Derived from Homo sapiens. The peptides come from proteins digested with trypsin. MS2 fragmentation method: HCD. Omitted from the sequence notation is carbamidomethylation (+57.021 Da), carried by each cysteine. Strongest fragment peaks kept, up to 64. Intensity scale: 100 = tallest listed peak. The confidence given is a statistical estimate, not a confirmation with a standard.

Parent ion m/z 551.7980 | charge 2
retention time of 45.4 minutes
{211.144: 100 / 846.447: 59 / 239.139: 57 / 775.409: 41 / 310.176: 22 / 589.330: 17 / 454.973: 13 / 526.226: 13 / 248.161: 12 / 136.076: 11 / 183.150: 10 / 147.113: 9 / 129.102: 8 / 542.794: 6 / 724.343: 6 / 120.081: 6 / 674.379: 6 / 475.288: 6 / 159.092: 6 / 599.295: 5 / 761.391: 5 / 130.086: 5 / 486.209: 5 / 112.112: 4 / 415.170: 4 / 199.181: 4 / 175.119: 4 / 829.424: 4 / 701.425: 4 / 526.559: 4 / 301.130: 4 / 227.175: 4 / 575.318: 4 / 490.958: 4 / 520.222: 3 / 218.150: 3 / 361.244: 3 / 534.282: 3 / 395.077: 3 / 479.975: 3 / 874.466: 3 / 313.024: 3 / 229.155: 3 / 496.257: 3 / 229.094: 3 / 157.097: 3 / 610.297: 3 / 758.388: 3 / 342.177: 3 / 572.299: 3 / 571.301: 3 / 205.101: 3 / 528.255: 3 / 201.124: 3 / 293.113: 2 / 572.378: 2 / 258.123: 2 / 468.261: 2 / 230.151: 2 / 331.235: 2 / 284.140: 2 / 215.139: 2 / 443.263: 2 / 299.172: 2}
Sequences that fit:
1. [Acetyl]-TLAWNNITK - very strong
Modified residues: acetylation on the N-terminus
Calculated mass: 1101.5819 Da
Precursor mass error: -0.4 ppm
Source protein: Protein FAN (NSMAF, Q92636)
Residues: 611-619
Order taken from the database: T1-L2
Ion assignments: [(129.102, "y1-H2O"), (130.086, "y1-NH3"), (147.113, "y1"), (159.092, "imm(W)"), (215.139, "internal-IT"), (229.094, "internal-NN"), (229.155, "a2"), (230.151, "y2-H2O"), (239.139, "b2-H2O"), (248.161, "y2"), (258.123, "internal-AW"), (301.130, "internal-WN"), (310.176, "b3-H2O"), (342.177, "internal-NNI"), (361.244, "y3"), (415.170, "internal-WNN"), (475.288, "y4"), (486.209, "internal-AWNN"), (496.257, "b4-H2O"), (528.255, "internal-WNNI"), (542.794, "p-H2O++"), (572.299, "y5-NH3"), (589.330, "y5"), (610.297, "b5-H2O"), (724.343, "b6-H2O"), (758.388, "y6-NH3"), (775.409, "y6"), (829.424, "y7-NH3"), (846.447, "y7")]